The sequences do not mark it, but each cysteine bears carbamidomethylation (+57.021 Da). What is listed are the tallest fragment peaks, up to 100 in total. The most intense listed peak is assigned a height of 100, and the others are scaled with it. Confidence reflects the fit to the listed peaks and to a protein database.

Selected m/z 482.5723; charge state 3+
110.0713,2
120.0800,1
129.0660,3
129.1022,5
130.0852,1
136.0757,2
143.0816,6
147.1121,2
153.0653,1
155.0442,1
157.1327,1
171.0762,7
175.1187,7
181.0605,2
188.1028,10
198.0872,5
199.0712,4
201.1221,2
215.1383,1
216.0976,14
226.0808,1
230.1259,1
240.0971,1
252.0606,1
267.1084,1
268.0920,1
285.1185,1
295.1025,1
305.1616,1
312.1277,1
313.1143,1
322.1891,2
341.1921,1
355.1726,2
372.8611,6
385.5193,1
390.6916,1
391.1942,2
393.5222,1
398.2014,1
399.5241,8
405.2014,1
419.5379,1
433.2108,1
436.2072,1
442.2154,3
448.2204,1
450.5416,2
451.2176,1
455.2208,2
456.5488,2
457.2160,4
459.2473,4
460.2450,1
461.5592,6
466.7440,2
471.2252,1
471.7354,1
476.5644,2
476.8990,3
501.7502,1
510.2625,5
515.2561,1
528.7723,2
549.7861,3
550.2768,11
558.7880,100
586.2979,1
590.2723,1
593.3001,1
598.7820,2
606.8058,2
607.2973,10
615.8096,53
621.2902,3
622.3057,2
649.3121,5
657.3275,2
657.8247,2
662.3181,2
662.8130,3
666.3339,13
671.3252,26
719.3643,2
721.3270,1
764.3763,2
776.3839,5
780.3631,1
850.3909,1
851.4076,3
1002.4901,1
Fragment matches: {"175.1187": "y1 +R", "322.1891": "y2 +F", "459.2473": "y3 +H", "230.1259": "y3^2", "622.3057": "y4 +Y", "719.3643": "y5 +P", "776.3839": "y6 +G", "466.7440": "y7^2 +R", "510.2625": "y8^2 +S", "558.7880": "y9^2 +P", "372.8611": "y9^3", "615.8096": "y10^2 +N", "666.3339": "y11^2 +T", "216.0976": "b2 +NT", "305.1616": "y2-17", "442.2154": "y3-17", "1002.4901": "y8-17", "501.7502": "y8-17^2", "549.7861": "y9-18^2", "550.2768": "y9-17^2", "606.8058": "y10-18^2", "607.2973": "y10-17^2", "657.3275": "y11-18^2", "657.8247": "y11-17^2", "198.0872": "b2-18", "199.0712": "b2-17", "312.1277": "b3-18", "313.1143": "b3-17", "355.1726": "b7-18^2", "188.1028": "a2", "476.5644": "parent-18^3", "476.8990": "parent-17^3", "341.1921": "PSR internal", "110.0713": "immonium H", "120.0800": "immonium F", "136.0757": "immonium Y"}
Candidate peptides:
  NTNPSRGPYHFR | 0.99
Modifications: none | Molecular formula: C63H92N22O18 | Monoisotopic mass: 1444.6960 Da | Error: -0.6 ppm | Explained intensity: 67% | Order not shown by the fragments: none

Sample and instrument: Experimental condition: run type: standard. Peptide fragmentation: HCD. These are synthetic peptides, not a digest.